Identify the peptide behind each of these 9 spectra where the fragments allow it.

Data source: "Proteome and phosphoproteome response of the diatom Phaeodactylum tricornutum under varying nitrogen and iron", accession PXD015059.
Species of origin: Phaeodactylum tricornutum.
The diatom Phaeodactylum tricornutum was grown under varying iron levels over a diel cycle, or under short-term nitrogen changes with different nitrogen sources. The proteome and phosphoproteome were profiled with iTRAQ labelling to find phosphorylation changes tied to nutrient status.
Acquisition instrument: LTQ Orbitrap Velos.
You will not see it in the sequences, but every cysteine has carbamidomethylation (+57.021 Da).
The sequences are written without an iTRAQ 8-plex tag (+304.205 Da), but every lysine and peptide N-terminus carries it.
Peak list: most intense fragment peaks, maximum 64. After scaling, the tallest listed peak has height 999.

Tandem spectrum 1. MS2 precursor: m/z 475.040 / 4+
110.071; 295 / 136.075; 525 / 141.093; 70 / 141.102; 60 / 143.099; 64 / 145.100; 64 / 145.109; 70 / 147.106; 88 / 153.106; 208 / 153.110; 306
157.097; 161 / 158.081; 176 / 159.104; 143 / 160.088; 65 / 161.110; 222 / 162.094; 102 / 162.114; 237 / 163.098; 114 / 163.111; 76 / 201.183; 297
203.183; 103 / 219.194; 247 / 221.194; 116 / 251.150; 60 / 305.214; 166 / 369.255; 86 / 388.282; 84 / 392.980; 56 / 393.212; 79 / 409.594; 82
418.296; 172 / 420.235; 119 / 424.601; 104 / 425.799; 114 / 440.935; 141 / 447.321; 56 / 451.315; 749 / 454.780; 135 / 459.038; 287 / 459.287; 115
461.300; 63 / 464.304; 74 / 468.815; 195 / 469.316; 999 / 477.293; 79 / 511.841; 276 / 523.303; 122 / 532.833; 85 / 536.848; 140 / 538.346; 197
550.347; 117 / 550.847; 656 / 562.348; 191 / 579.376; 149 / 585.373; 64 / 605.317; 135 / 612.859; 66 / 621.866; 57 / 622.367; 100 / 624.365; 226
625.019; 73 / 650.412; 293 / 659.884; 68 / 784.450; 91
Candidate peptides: {"LSKYM[Oxidation]AQK": "firm, 99%"}
Calculated monoisotopic mass: 1896.1271 Da
Residues the ladder does not order: S2-K3
Ions assigned:
* 451.32 = y1
* 579.38 = y2
* 650.41 = y3
* 418.30 = b1
* 469.32 = b3^2
* 550.85 = b4^2
* 624.37 = b5^2
* 659.88 = b6^2
* 562.35 = y2-NH3
* 459.04 = p-CH4SO^4
* 136.08 = immonium Y
* 305.21 = whole tag
* 459.29 = p-CH4SO^4+i

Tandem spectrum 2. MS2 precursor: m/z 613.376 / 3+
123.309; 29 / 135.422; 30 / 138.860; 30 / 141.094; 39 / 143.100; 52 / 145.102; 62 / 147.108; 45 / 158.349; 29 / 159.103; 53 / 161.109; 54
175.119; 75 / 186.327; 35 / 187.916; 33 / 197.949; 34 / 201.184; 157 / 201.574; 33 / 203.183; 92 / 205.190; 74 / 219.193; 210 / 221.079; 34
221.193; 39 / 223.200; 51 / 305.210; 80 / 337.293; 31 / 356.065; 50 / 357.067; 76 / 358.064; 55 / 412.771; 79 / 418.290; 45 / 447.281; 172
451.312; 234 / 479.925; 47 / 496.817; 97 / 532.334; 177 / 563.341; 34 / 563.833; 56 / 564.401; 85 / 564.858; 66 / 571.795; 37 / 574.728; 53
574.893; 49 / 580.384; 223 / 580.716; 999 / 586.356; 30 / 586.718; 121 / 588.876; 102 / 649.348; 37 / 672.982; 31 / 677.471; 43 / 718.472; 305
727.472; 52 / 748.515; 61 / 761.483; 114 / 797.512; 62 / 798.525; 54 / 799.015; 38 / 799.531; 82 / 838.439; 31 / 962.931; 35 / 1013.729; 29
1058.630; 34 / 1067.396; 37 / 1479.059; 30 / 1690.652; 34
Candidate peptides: {"SKS[Phospho]VALIK": "good, 85%", "S[Phospho]KSVALIK": "speculative, 15%"}
Calculated monoisotopic mass: 1837.1206 Da
Residues the ladder does not order: S1-K2, S3-V4
Ions assigned for the leading candidate:
* 451.31 = y1
* 564.40 = y2
* 677.47 = y3
* 748.52 = y4
* 412.77 = b2^2
* 447.28 = b3-H3PO4^2
* 496.82 = b4-H3PO4^2
* 532.33 = b5-H3PO4^2
* 588.88 = b6-H3PO4^2
* 580.72 = p-H3PO4^3
* 305.21 = whole tag

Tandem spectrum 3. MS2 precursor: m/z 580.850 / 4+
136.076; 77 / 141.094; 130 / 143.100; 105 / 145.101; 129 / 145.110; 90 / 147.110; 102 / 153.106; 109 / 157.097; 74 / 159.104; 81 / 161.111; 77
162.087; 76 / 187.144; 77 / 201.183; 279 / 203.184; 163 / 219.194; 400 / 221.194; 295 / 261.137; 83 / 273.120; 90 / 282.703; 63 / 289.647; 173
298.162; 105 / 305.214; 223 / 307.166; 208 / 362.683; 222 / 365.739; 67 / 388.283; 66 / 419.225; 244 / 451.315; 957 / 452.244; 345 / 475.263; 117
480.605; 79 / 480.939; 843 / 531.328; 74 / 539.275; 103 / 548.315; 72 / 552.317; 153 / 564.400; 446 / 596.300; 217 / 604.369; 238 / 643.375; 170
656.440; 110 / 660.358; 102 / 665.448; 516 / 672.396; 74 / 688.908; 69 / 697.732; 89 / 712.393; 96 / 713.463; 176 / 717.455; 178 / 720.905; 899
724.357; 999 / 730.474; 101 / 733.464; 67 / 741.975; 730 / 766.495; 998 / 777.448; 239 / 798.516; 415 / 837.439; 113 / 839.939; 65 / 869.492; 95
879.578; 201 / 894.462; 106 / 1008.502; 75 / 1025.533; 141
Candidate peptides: {"M[Oxidation]SGQLGNKITTIK with an M+1 precursor": "firm, 99%"}
Calculated monoisotopic mass: 2318.3760 Da
Residues the ladder does not order: none
Ions assigned:
* 451.32 = y1
* 564.40 = y2
* 282.70 = y2^2
* 665.45 = y3
* 766.50 = y4
* 879.58 = y5
* 656.44 = y6^2
* 713.46 = y7^2
* 741.98 = y8^2
* 798.52 = y9^2
* 452.24 = b1
* 539.28 = b2
* 596.30 = b3
* 724.36 = b4
* 837.44 = b5
* 894.46 = b6
* 1008.50 = b7
* 720.91 = b8^2
* 777.45 = b9^2
* 733.46 = y8-NH3^2
* 660.36 = b4-CH4SO
* 712.39 = b8-NH3^2
* 869.49 = b11-H2O^2
* 273.12 = internal-SGQ
* 604.37 = internal-GNK
* 717.46 = internal-LGNK
* 305.21 = whole tag

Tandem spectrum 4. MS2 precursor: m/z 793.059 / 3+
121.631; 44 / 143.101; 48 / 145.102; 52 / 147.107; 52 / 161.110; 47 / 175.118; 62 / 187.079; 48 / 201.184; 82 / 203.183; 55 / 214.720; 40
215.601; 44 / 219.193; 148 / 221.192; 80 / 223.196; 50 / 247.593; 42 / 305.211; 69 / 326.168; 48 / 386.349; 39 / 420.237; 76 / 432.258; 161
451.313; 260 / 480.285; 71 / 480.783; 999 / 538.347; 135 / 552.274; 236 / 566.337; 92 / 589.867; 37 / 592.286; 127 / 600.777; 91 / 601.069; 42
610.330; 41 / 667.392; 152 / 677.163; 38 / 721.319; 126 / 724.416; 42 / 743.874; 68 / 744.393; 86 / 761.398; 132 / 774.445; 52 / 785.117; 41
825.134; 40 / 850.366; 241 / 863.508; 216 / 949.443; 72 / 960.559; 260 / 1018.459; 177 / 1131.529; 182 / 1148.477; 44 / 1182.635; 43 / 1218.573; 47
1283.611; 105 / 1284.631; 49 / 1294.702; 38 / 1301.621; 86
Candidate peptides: {"DGDEEVS[Phospho]LSTPPVESK": "fair, 75%", "DGDEEVSLS[Phospho]TPPVESK": "speculative, 15%", "DGDEEVSLST[Phospho]PPVESK": "speculative, 10%"}
Ions assigned for the leading candidate:
* 451.31 = y1
* 538.35 = y2
* 667.39 = y3
* 863.51 = y5
* 432.26 = y5^2
* 960.56 = y6
* 480.78 = y6^2
* 420.24 = b1
* 592.29 = b3
* 721.32 = b4
* 850.37 = b5
* 949.44 = b6
* 1018.46 = b7-H3PO4
* 1131.53 = b8-H3PO4
* 1218.57 = b9-H3PO4
* 326.17 = internal-PVE
* 305.21 = whole tag

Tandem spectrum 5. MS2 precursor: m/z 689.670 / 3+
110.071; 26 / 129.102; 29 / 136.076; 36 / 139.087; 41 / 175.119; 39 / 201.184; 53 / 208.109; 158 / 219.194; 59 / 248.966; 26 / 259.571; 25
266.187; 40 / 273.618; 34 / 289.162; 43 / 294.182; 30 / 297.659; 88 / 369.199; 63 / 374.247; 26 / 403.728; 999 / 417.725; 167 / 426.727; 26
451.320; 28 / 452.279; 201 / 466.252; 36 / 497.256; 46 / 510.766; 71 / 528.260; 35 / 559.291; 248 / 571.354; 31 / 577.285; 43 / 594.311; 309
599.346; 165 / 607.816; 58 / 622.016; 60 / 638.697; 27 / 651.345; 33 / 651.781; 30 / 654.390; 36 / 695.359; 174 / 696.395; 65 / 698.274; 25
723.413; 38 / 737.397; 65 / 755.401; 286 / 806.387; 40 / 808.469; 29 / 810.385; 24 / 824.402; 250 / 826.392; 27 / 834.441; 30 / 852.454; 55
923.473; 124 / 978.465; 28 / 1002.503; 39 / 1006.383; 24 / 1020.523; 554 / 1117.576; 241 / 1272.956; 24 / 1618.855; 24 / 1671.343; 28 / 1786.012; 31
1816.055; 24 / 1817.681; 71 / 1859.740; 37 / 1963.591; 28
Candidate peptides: {"FFSS[Phospho]PPPVETPAHNR": "fair, 70%", "FFS[Phospho]SPPPVETPAHNR": "speculative, 30%"}
Ions assigned for the leading candidate:
* 175.12 = y1
* 289.16 = y2
* 497.26 = y4
* 594.31 = y5
* 297.66 = y5^2
* 695.36 = y6
* 824.40 = y7
* 923.47 = y8
* 1020.52 = y9
* 510.77 = y9^2
* 1117.58 = y10
* 559.29 = y10^2
* 607.82 = y11^2
* 452.28 = b1
* 599.35 = b2
* 577.29 = y5-NH3
* 806.39 = y7-H2O
* 755.40 = b4-H3PO4
* 852.45 = b5-H3PO4
* 571.35 = a2
* 294.18 = internal-PPV
* 110.07 = immonium H

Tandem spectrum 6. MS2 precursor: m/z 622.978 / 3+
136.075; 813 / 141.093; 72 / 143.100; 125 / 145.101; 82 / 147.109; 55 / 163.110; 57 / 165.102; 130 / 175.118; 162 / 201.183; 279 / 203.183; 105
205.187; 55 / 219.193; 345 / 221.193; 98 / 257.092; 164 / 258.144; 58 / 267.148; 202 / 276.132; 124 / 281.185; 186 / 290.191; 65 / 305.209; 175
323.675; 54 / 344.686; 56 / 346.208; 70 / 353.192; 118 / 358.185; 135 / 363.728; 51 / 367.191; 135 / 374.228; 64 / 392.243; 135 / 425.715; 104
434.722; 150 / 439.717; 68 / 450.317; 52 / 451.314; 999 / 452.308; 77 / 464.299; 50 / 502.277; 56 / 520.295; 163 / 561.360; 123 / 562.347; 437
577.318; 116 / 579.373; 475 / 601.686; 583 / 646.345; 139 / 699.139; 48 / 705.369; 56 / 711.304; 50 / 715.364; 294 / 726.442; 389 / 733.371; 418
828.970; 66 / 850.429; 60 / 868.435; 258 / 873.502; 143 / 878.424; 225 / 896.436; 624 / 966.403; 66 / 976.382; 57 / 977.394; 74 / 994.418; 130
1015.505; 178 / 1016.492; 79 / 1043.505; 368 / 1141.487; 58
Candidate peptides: {"SQGS[Phospho]SYFFQK": "good, 95%"}
Calculated monoisotopic mass: 1865.9174 Da
Residues the ladder does not order: S4-Y6
Ions assigned:
* 451.31 = y1
* 579.37 = y2
* 290.19 = y2^2
* 726.44 = y3
* 363.73 = y3^2
* 873.50 = y4
* 392.24 = b1
* 520.30 = b2
* 577.32 = b3
* 994.42 = b6
* 1141.49 = b7
* 561.36 = y2-H2O
* 562.35 = y2-NH3
* 502.28 = b2-H2O
* 646.35 = b4-H3PO4
* 733.37 = b5-H3PO4
* 896.44 = b6-H3PO4
* 976.38 = b6-H2O
* 977.39 = b6-NH3
* 1043.51 = b7-H3PO4
* 276.13 = internal-FQ
* 136.08 = immonium Y
* 305.21 = whole tag

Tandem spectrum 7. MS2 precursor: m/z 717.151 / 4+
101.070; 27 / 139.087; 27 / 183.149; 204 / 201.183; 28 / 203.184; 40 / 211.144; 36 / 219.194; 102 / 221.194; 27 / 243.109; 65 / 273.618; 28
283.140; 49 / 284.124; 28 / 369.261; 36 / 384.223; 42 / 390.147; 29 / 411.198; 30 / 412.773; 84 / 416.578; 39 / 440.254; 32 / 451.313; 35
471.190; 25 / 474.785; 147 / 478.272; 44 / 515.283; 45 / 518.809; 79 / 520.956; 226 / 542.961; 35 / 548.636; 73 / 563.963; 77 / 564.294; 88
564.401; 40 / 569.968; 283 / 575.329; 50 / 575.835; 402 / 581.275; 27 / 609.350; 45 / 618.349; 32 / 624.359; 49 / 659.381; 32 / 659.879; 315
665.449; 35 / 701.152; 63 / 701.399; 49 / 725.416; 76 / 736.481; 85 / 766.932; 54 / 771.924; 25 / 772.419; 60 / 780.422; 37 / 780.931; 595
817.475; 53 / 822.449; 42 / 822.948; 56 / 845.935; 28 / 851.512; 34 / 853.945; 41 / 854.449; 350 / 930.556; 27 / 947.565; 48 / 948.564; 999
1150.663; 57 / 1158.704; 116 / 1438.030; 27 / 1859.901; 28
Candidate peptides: {"KSPDNPANQM[Oxidation]PLPDATKL": "firm, 99%"}
Calculated monoisotopic mass: 2864.5834 Da
Residues the ladder does not order: P3-D4, N8-Q9, P11-L12, K17-L18
Ions assigned:
* 564.40 = y2
* 665.45 = y3
* 736.48 = y4
* 851.51 = y5
* 948.56 = y6
* 474.79 = y6^2
* 1158.70 = y8
* 369.26 = b1^2
* 412.77 = b2^2
* 518.81 = b4^2
* 1150.66 = b5
* 575.84 = b5^2
* 624.36 = b6^2
* 659.88 = b7^2
* 780.93 = b9^2
* 854.45 = b10^2
* 930.56 = y6-H2O
* 771.92 = b9-H2O^2
* 772.42 = b9-NH3^2
* 845.94 = b10-NH3^2
* 701.15 = p-CH4SO^4
* 183.15 = internal-PL-CO
* 211.14 = internal-PL
* 243.11 = internal-NQ
* 283.14 = internal-NPA
* 284.12 = internal-PDA
* 390.15 = internal-NQM[Oxidation]
* 411.20 = internal-PANQ
* 817.48 = internal-PDATK
* 101.07 = immonium Q
* 701.40 = p-CH4SO^4+i

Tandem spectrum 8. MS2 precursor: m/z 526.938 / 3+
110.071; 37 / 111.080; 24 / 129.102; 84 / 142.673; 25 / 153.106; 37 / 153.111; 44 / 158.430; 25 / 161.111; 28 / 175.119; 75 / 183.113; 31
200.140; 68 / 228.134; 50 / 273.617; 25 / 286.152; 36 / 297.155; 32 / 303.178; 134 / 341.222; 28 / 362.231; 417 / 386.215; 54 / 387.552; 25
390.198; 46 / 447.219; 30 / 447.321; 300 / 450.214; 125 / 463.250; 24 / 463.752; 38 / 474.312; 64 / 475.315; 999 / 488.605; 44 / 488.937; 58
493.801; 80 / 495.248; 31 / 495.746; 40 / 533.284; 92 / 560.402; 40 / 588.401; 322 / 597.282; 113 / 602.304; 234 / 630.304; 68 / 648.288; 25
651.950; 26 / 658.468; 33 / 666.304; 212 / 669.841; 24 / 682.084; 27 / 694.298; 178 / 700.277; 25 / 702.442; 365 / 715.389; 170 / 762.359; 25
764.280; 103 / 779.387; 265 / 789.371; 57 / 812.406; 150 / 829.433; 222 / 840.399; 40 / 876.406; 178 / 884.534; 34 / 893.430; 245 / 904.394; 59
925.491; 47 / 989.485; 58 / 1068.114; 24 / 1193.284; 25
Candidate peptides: {"GLLNLS[Phospho]FM[Oxidation]QR": "firm, 99%"}
Calculated monoisotopic mass: 1577.7944 Da
Residues the ladder does not order: none
Ions assigned:
* 175.12 = y1
* 303.18 = y2
* 450.21 = y3
* 597.28 = y4
* 764.28 = y5
* 362.23 = b1
* 475.32 = b2
* 588.40 = b3
* 702.44 = b4
* 286.15 = y2-NH3
* 386.22 = y3-CH4SO
* 533.28 = y4-CH4SO
* 666.30 = y5-H3PO4
* 700.28 = y5-CH4SO
* 779.39 = y6-H3PO4
* 390.20 = y6-H3PO4^2
* 893.43 = y7-H3PO4
* 447.22 = y7-H3PO4^2
* 447.32 = a2
* 560.40 = a3
* 200.14 = internal-LN-CO
* 228.13 = internal-LN
* 341.22 = internal-LLN

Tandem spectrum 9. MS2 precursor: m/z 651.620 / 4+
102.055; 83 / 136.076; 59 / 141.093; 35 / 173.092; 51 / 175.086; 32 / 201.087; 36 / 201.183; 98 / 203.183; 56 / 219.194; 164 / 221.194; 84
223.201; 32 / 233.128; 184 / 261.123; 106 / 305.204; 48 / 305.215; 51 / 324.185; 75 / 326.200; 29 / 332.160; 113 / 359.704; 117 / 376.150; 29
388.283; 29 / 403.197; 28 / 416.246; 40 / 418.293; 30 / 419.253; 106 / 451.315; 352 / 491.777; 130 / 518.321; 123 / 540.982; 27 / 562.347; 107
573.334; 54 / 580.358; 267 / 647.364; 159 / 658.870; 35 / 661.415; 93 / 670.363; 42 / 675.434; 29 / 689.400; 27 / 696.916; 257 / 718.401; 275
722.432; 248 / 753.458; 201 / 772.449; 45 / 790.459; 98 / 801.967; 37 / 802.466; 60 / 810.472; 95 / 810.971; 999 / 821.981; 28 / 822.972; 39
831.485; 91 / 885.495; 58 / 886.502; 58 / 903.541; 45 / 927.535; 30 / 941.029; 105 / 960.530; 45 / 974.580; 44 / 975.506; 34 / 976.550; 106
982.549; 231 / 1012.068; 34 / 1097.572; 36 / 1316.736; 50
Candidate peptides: {"NVEALEKLDPYAAEK with an M+1 precursor": "firm, 99%"}
Calculated monoisotopic mass: 2601.4782 Da
Residues the ladder does not order: none
Ions assigned:
* 451.32 = y1
* 580.36 = y2
* 326.20 = y3^2
* 722.43 = y4
* 885.50 = y5
* 982.55 = y6
* 491.78 = y6^2
* 1097.57 = y7
* 821.98 = y9^2
* 886.50 = y10^2
* 419.25 = b1
* 518.32 = b2
* 647.36 = b3
* 718.40 = b4
* 831.49 = b5
* 960.53 = b6
* 696.92 = b7^2
* 753.46 = b8^2
* 810.97 = b9^2
* 941.03 = b11^2
* 976.55 = b12^2
* 1012.07 = b13^2
* 562.35 = y2-H2O
* 801.97 = b9-H2O^2
* 173.09 = internal-EA-CO
* 201.09 = internal-EA
* 233.13 = internal-PY-CO
* 261.12 = internal-PY
* 332.16 = internal-PYA
* 376.15 = internal-DPY
* 403.20 = internal-PYAA
* 661.42 = internal-KLD
* 675.43 = internal-LEK
* 790.46 = internal-EKLD
* 102.06 = immonium E
* 136.08 = immonium Y
* 305.22 = whole tag
* 802.47 = b9-H2O^2+i